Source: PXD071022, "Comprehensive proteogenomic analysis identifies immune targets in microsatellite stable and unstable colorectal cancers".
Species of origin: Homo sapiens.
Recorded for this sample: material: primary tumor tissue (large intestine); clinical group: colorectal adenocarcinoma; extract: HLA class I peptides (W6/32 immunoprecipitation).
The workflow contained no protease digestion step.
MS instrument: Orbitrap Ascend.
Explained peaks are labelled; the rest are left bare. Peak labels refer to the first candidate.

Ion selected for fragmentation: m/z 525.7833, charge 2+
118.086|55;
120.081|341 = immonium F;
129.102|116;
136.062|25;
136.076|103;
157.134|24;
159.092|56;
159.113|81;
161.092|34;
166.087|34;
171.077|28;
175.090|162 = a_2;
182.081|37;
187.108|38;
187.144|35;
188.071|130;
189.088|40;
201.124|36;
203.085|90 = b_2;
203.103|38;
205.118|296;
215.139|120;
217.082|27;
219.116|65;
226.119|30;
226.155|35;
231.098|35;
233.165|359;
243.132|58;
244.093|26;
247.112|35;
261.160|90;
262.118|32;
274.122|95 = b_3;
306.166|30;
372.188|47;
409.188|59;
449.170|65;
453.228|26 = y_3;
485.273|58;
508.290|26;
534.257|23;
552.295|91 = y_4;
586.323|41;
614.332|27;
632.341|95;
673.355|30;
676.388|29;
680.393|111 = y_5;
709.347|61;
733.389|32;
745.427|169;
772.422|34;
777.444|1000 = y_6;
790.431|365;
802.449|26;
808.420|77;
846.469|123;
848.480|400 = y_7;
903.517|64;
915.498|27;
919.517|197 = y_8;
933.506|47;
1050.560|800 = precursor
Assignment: MAAPKVRFM
Confidence: 0.99
Lower-ranked matches: -
Formula: C47H79N13O10S2
Theoretical neutral mass: 1049.5514 Da
Error: +0.6 ppm
Intensity explained: 47%
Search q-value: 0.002
Neutral mass: 1049.552 Da
Probable co-eluting peptide: FLNKEITSV, 2+, precursor 525.80. Ions: 118.086 = y_1, 205.118 = y_2, 261.160 = b_2, 306.166 = y_3, 632.341 = b_5, 676.388 = y_6, 745.427 = b_6, 790.431 = y_7, 846.469 = b_7, 903.517 = y_8, 933.506 = b_8